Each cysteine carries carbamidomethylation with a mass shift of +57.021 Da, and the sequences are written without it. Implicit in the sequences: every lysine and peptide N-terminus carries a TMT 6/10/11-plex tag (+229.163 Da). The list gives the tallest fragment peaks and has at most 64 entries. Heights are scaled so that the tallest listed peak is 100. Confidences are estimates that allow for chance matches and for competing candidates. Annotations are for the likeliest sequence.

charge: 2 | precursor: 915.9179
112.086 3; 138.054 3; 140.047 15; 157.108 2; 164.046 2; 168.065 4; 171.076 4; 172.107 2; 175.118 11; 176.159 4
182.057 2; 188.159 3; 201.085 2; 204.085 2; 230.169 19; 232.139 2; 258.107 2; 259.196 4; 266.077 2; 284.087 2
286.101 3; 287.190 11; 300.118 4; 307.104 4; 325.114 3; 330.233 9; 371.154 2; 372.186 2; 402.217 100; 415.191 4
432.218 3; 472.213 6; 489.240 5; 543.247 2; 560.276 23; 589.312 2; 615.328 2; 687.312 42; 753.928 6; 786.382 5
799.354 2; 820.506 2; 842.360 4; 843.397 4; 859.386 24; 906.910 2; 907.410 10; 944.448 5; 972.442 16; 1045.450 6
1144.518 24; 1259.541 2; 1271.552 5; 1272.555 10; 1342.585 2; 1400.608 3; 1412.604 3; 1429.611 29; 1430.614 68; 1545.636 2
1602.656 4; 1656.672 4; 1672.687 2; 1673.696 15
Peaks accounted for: 175.118 is y1 | 232.139 is y2 | 432.218 is y4 | 489.240 is y5 | 560.276 is y6 | 859.386 is y9 | 1045.450 is y11 | 1144.518 is y12 | 1259.541 is y13 | 1429.611 is y15 | 287.190 is b1 | 402.217 is b2 | 687.312 is b5 | 786.382 is b6 | 843.397 is b7 | 972.442 is b8 | 1271.552 is b11 | 1342.585 is b12 | 157.108 is y1-H2O | 415.191 is y4-NH3 | 472.213 is y5-NH3 | 543.247 is y6-NH3 | 842.360 is y9-NH3 | 259.196 is a1 | 944.448 is a8 | 906.910 is parent-H2O²⁺ | 171.076 is internal P[Oxidation]G | 201.085 is internal EA | 258.107 is internal GEA | 286.101 is internal DP[Oxidation]G | 300.118 is internal GEP[Oxidation] | 371.154 is internal P[Oxidation]GEA | 112.086 is imm(R-NH3) | 230.169 is intact tag
Possible identities:
  GDP[Oxidation]GDVGEP[Oxidation]GEAGP[Oxidation]SGR [0.75]

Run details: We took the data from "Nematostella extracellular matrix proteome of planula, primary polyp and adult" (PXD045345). Origin (species): Nematostella vectensis. Sample conditions: material: decellularized mesoglea (extracellular matrix). Cleaved with trypsin. Analysis was carried out on Q Exactive.